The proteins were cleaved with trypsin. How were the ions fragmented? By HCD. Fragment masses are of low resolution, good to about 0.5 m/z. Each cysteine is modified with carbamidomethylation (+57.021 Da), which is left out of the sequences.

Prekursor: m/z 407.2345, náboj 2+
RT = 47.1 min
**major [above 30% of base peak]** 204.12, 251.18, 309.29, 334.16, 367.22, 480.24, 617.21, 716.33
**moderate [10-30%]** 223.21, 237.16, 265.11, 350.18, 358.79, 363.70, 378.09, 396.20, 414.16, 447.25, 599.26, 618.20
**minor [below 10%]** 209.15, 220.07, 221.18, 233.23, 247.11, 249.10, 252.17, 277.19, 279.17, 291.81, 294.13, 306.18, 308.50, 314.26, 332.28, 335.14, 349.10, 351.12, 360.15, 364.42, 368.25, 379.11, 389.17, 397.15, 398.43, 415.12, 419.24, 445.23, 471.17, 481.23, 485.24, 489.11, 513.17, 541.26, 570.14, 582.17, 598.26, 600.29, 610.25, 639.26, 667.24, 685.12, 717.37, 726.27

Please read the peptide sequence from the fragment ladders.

The precursor at m/z 407.2345, charge 2+, has a neutral mass of 812.454 Da.

y series, read from the C-terminus, beginning at water plus a proton (19.018):
y2 204.12: +185.10 = a gap that could be A + N, or G + K/Q
y3 367.22: +163.10 = Y
y4 480.24: +113.02 = L/I
y5 617.21: +136.97 = H
y6 716.33: +99.12 = V
From the final y ion to the full peptide (MH+): 97.13 = P

b series (read from the N-terminus; start 1.007, a proton):
b? 334.16: +333.15 = a gap that could be F + W, or M(+15.99) + W
b? 447.25: +113.09 = L/I
b? 610.25: +163.00 = Y
b? 667.24: +56.99 = G
Between the last b ion and the whole peptide (MH+ - H2O): 128.21 = K/Q

It matches PVHLYGK, which is 812.454 Da by calculation. The mass differences alone cannot distinguish L from I or K from Q.

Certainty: 0.99
Fragment matches: 204.12 y_2 | 367.22 y_3 | 480.24 y_4 | 617.21 y_5 | 309.29 y_5²⁺ | 716.33 y_6 | 358.79 y_6²⁺ | 334.16 b_3 | 447.25 b_4 | 610.25 b_5 | 667.24 b_6 | 350.18 y_3-NH3 | 599.26 y_5-H2O | 306.18 a_3 | 398.43 prec-H2O²⁺ | 351.12 y_3-NH3 iso1 | 368.25 y_3 iso1 | 481.23 y_4 iso1 | 618.20 y_5 iso1 | 717.37 y_6 iso1